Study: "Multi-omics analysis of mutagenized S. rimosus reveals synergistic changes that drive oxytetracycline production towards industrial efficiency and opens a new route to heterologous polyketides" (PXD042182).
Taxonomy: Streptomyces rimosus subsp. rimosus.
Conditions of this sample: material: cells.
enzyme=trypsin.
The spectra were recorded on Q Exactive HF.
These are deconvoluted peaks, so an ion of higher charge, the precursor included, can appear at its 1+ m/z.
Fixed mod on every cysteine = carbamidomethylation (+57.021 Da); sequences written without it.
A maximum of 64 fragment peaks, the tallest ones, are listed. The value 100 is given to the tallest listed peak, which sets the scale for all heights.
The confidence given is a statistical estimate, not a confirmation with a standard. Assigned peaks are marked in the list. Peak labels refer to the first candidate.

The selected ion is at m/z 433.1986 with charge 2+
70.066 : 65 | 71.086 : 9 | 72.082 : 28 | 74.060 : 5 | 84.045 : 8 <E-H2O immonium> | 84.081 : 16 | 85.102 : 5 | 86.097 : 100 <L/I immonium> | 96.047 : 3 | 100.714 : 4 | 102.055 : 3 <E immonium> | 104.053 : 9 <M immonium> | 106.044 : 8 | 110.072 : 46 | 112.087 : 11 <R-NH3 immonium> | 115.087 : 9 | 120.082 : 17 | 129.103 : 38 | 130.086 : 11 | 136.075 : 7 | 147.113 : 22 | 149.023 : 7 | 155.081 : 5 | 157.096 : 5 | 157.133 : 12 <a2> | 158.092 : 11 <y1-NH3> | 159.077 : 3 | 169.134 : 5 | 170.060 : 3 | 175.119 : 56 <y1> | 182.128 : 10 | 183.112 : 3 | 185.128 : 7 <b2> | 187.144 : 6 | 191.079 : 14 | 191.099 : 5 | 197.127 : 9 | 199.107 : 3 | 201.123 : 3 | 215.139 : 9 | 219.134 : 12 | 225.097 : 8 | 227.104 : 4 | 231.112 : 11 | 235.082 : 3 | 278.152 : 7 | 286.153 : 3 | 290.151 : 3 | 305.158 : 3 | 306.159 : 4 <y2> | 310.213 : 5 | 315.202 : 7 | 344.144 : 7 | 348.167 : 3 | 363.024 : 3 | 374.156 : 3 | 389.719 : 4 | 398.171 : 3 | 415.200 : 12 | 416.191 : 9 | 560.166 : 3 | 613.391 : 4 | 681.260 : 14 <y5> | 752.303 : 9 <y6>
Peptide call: LADMEMR
Estimated confidence: 90%
PTMs: none | Formula: C34H60N10O12S2 | Protein match: Acyl-CoA dehydrogenase (mmgC11, A0ABY3Z5Q7) | Location: 290-296 | Organism: Streptomyces rimosus | Precursor neutral mass: 864.383 Da